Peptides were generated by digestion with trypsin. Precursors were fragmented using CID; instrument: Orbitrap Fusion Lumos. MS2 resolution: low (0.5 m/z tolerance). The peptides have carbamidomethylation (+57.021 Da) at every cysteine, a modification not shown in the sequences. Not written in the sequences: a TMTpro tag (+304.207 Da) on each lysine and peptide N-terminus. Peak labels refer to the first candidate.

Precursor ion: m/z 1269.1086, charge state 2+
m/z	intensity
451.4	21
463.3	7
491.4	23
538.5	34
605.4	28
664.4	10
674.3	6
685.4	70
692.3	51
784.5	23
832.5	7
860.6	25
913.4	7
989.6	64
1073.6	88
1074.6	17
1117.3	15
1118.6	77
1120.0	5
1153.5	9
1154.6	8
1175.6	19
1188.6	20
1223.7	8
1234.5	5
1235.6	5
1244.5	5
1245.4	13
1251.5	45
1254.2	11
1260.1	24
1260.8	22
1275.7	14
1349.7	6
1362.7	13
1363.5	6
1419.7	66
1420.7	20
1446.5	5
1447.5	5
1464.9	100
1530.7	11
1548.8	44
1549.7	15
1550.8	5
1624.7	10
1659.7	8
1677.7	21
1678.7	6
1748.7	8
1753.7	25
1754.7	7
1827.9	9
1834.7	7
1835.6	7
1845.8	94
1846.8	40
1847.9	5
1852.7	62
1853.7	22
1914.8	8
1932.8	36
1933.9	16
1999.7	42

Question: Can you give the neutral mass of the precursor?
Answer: M = (m/z − 1.00728) × 2 = 2536.203 Da.

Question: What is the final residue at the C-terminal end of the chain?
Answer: Lysine, written K.

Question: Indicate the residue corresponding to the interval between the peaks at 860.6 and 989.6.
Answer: The spacing comes out at 129.0. That corresponds to glutamate (E), residue mass 129.0.

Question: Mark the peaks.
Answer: 451.4 -> y(1), 463.3 -> a(1), 491.4 -> b(1), 538.5 -> y(2), 605.4 -> b(2), 664.4 -> a(3), 674.3 -> b(3)-H2O, 685.4 -> y(3), 692.3 -> b(3), 784.5 -> y(4), 832.5 -> a(5), 860.6 -> b(5), 913.4 -> y(5), 989.6 -> b(6), 1073.6 -> y(6), 1074.6 -> y(6) M+1, 1118.6 -> b(7), 1175.6 -> b(8), 1188.6 -> y(7), 1244.5 -> b(9)-H2O, 1245.4 -> b(9)-NH3, 1260.1 -> prec-H2O++, 1275.7 -> y(8), 1349.7 -> b(10), 1362.7 -> y(9), 1363.5 -> y(9) M+1, 1419.7 -> y(10), 1420.7 -> y(10) M+1, 1446.5 -> b(11)-H2O, 1464.9 -> b(11), 1530.7 -> y(11)-H2O, 1548.8 -> y(11), 1549.7 -> y(11) M+1, 1624.7 -> b(12), 1659.7 -> y(12)-H2O, 1677.7 -> y(12), 1678.7 -> y(12) M+1, 1748.7 -> y(13), 1753.7 -> b(13), 1754.7 -> b(13) M+1, 1827.9 -> y(14)-H2O, 1834.7 -> b(14)-H2O, 1835.6 -> b(14)-H2O M+1, 1845.8 -> y(14), 1846.8 -> y(14) M+1, 1852.7 -> b(14), 1853.7 -> b(14) M+1, 1914.8 -> y(15)-H2O, 1932.8 -> y(15), 1933.9 -> y(15) M+1, 1999.7 -> b(15)

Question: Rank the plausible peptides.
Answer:
- WNSPAEEGSSDCEVFSK [0.99]